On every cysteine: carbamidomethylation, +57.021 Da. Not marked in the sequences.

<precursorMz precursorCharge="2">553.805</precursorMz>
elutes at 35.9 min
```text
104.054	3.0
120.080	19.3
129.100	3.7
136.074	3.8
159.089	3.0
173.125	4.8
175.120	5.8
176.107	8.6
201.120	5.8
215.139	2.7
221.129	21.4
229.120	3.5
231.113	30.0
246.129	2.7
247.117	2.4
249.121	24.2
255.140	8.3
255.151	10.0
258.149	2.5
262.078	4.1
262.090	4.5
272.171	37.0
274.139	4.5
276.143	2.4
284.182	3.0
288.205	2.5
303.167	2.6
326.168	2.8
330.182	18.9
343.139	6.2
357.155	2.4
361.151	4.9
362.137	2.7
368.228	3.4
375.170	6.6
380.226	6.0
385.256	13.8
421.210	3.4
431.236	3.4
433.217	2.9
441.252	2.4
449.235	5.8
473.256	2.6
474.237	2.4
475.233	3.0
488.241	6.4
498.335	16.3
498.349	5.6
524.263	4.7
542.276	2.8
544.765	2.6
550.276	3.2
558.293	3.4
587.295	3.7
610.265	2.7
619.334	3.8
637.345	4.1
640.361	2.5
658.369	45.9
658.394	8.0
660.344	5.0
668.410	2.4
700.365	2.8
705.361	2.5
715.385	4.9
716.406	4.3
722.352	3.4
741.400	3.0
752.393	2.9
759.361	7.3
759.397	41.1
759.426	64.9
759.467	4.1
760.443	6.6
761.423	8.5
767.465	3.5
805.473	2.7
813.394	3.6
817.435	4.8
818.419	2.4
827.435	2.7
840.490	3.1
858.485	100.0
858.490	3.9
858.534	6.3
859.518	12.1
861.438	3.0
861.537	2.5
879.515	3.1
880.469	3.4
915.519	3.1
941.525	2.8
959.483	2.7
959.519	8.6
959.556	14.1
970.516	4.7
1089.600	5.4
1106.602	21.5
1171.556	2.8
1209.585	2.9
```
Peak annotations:
175.120  y1
272.171  y2
385.256  y3
498.335  y4
658.369  y5
759.426  y6
858.485  y7
959.519  y8
249.121  b2
449.235  b4
722.352  b6
368.228  y3-NH3
741.400  y6-H2O
840.490  y7-H2O
941.525  y8-H2O
231.113  b2-H2O
330.182  b3-H2O
431.236  b4-H2O
817.435  b7-H2O
221.129  a2
1106.602  prec
357.155  internal-TCL-H2O
361.151  internal-VTC
375.170  internal-TCL
474.237  internal-VTCL
120.080  imm F
Sequence: FTVTCLIPR - high, 99%
Chemical formula: C50H83N13O13S
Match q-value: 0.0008
Neutral mass: 1105.595 Da
Order not shown by the fragments: none

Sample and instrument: Organism: Schistosoma haematobium. Sample details: strain: Egyptian strain. The protein sample was treated with trypsin for digestion. Spectra were acquired on TripleTOF 5600.